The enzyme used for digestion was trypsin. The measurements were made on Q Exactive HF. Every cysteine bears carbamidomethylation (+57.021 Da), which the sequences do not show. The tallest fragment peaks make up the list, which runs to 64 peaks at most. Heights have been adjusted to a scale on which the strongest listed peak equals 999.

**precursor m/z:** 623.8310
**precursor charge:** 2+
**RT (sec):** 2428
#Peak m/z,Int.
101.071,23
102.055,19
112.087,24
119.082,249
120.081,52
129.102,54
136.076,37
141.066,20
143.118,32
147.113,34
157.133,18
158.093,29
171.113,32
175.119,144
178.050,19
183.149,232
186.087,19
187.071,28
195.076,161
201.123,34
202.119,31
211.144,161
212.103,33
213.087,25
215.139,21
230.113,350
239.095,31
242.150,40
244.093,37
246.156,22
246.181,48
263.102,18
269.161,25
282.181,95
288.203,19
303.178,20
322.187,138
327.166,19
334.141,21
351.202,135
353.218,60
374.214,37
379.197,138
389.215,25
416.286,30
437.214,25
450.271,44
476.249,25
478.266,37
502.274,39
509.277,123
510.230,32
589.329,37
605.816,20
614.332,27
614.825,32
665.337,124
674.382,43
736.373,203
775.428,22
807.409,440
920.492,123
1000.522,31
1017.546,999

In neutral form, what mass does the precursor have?
Using (m/z − 1.00728) × 2, the mass is 1245.647 Da.

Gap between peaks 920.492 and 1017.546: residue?
The difference is 97.054, which corresponds to proline (P), residue mass 97.053.

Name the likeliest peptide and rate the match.
TQPLAAYQAQR (near certain)

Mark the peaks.
1017.546 [y9]; 807.409 [y7]; 230.113 [b2]; 183.149 [internal PL-CO]; 736.373 [y6]; 211.144 [internal PL]; 175.119 [y1]; 665.337 [y5]; 509.277 [y9++]; 920.492 [y8]; 282.181 [internal PLA]; 353.218 [internal PLAA]; 502.274 [y4]; 374.214 [y3]; 136.076 [immonium Y]; 212.103 [b2-H2O]; 614.825 [precursor-H2O++]; 1000.522 [y9-NH3]; 202.119 [a2]; 158.093 [y1-NH3]; 213.087 [b2-NH3]; 112.087 [immonium R-NH3]; 101.071 [immonium Q]; 303.178 [y2]; 327.166 [b3]

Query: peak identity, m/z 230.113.
At m/z 230.113 the ion is b2, which denotes the first 2 residues (TQ), charge 1+.